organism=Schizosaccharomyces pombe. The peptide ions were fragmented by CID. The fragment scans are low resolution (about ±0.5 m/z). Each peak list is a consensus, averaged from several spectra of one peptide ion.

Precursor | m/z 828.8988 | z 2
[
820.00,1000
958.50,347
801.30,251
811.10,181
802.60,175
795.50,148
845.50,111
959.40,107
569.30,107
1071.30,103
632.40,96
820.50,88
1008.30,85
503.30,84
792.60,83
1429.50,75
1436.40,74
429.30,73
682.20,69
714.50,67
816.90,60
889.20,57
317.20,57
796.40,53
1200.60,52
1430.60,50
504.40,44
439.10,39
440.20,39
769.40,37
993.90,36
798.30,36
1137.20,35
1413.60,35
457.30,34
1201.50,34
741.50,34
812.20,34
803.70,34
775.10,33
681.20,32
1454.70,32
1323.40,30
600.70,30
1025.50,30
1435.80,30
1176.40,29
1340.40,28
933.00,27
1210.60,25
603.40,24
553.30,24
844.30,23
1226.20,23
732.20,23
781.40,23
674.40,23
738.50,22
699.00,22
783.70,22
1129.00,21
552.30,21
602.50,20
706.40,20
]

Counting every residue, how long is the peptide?
Its length is 13 residues.

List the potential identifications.
#1 QVNDEIYYEWLGK (99%)

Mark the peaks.
820.00,precursor-H2O++
958.50,y7
795.50,y6
845.50,b7-NH3
959.40,y7 iso1
569.30,b5-NH3
632.40,y5
1008.30,b8-NH3
503.30,y4
429.30,a4
317.20,y3
796.40,y6 iso1
1200.60,y9
439.10,b4-H2O
457.30,b4
1201.50,y9 iso1
1025.50,b8
1435.80,b11-H2O
844.30,b7-H2O

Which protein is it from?
Mediator of RNA polymerase II transcription subunit 31 (med31, Q9USH1), residues 95 to 107.

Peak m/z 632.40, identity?
m/z 632.40, ion y5, the last 5 residues (EWLGK), charge 1+.